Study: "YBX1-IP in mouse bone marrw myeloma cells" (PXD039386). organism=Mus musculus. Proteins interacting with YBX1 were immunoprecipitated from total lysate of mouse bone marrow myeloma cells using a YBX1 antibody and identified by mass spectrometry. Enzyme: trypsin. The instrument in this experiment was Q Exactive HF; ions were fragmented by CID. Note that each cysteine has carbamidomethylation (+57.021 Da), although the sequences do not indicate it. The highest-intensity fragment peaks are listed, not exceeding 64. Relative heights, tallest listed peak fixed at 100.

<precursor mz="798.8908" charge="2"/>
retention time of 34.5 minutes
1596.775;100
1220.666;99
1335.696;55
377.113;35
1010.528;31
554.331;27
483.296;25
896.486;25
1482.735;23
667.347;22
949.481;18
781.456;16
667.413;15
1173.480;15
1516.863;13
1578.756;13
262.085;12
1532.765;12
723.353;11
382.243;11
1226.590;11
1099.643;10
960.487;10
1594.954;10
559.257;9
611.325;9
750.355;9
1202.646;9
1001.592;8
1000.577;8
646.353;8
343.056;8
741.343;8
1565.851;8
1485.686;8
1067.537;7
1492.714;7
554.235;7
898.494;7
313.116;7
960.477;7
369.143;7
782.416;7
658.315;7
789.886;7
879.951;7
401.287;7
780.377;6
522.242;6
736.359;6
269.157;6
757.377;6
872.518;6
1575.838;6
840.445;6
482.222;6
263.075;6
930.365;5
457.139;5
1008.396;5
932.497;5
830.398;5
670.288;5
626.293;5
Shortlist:
#1 NM[Oxidation]DPLNDNIATLLH	very strong, 99%
PTMs: oxidation on M2; Chemical formula: C67H109N19O24S; Share of listed intensity explained: 60%; Organism: Mus musculus
Fragment ions:
1596.775;100 (parent)
1220.666;99 (y11)
1335.696;55 (y12)
377.113;35 (b3)
1010.528;31 (y9)
554.331;27 (y5)
483.296;25 (y4)
896.486;25 (y8)
1482.735;23 (y13)
667.347;22 (internal-PLNDNI)
949.481;18 (?)
781.456;16 (y7)
667.413;15 (y6)
1173.480;15 (?)
1516.863;13 (?)
1578.756;13 (?)
262.085;12 (b2)
1532.765;12 (?)
723.353;11 (?)
382.243;11 (y3)
1226.590;11 (?)
1099.643;10 (?)
960.487;10 (?)
1594.954;10 (?)
559.257;9 (?)
611.325;9 (?)
750.355;9 (?)
1202.646;9 (y11-H2O)
1001.592;8 (?)
1000.577;8 (?)
646.353;8 (?)
343.056;8 (?)
741.343;8 (?)
1565.851;8 (?)
1485.686;8 (?)
1067.537;7 (?)
1492.714;7 (?)
554.235;7 (?)
898.494;7 (?)
313.116;7 (b3-CH4SO)
960.477;7 (?)
369.143;7 (?)
782.416;7 (?)
658.315;7 (?)
789.886;7 (parent-H2O++)
879.951;7 (?)
401.287;7 (?)
780.377;6 (?)
522.242;6 (?)
736.359;6 (?)
269.157;6 (y2)
757.377;6 (?)
872.518;6 (?)
1575.838;6 (?)
840.445;6 (?)
482.222;6 (?)
263.075;6 (?)
930.365;5 (b8)
457.139;5 (b4-NH3)
1008.396;5 (?)
932.497;5 (?)
830.398;5 (?)
670.288;5 (?)
626.293;5 (?)